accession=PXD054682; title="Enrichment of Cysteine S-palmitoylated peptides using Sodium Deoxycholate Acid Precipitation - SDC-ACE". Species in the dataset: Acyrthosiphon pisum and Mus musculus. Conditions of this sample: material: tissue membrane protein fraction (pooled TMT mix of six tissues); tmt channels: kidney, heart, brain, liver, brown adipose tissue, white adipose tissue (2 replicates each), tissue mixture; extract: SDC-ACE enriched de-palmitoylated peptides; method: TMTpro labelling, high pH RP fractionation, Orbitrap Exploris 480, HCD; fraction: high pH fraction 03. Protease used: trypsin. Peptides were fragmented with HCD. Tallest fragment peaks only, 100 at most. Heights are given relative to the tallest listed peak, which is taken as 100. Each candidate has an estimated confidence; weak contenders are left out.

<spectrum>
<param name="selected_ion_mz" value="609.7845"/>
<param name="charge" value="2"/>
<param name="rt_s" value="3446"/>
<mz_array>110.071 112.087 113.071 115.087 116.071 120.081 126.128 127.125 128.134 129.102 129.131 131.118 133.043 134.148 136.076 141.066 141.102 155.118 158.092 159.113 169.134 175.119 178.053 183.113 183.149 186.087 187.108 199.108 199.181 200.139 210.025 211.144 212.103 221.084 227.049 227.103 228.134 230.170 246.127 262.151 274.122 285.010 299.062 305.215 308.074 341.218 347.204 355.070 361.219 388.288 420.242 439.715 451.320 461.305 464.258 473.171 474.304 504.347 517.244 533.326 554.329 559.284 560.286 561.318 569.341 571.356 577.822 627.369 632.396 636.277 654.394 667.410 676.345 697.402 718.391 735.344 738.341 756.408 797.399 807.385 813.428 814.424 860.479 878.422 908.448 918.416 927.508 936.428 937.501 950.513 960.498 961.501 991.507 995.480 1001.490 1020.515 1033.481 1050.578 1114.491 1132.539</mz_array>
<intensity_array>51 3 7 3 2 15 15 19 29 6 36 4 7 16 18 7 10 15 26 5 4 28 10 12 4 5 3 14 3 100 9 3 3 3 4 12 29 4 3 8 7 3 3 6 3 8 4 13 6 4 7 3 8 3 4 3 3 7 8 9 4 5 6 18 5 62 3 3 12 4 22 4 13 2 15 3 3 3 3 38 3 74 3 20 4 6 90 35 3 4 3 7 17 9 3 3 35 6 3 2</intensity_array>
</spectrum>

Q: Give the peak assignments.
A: 175.119 = y1 | 561.318 = y4 | 676.345 = y5 | 807.385 = y6 | 936.428 = y7 | 1033.481 = y8 | 517.244 = y8^2 | 186.087 = b2 | 918.416 = y7-H2O | 158.092 = a2 | 112.087 = Imm-R-NH3 | 133.043 = Imm-C(cam)

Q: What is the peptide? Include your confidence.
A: NAPEMDC[Carbamidomethyl]LIR
Probability correct: 99%
Probably mixed in: NILC[Carbamidomethyl]M[Oxidation]PIVSR, charge 2, m/z 609.82; its peaks: 228.134 = b2 | 262.151 = y2 | 341.218 = b3 | 361.219 = y3 | 474.304 = y4 | 571.356 = y5 | 718.391 = y6 | 878.422 = y7 | 991.507 = y8